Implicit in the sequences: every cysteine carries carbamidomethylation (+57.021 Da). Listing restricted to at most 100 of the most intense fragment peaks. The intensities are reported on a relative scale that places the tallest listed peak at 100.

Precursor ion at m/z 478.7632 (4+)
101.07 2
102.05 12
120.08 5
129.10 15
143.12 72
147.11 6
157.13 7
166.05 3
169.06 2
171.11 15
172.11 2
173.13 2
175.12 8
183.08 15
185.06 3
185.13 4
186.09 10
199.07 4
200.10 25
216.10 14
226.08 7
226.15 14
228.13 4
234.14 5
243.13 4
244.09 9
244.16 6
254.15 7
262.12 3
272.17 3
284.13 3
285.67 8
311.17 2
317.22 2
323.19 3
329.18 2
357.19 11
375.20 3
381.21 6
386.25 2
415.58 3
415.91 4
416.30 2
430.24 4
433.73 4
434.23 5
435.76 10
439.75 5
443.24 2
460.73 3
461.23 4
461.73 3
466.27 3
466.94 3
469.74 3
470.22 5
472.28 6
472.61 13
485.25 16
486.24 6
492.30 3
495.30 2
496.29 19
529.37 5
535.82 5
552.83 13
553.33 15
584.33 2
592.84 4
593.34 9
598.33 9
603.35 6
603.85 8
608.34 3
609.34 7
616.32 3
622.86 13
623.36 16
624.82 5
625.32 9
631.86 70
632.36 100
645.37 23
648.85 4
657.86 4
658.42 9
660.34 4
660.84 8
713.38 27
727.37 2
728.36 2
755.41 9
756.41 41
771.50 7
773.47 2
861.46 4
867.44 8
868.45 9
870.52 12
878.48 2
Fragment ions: 102.05: imm. E, 120.08: b2-NH3(2+), 175.12: y1, 243.13: b4(2+), 272.17: y2, 323.19: y5(2+), 435.76: y7(2+), 485.25: b4, 492.30: y8(2+), 535.82: y9(2+), 584.33: y10-H2O(2+), 593.34: y10(2+), 598.33: b5, 645.37: y5, 648.85: y11-H2O(2+), 657.86: y11(2+), 727.37: b6, 773.47: y6, 870.52: y7
Candidates:
- VRNDLEN[Deamidated]SLPKPYLPR [85%]
Calculated monoisotopic mass: 1911.0214 Da | Precursor error: +1.2 ppm | Cleavages seen: 10 of 15 | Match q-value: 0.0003

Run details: Conditions of this sample: material: tempeh; extract: SDS lysate, S-Trap tryptic peptides. Peptides were produced with trypsin as the protease. The instrument in this experiment was Orbitrap Exploris 480; ions were fragmented by HCD.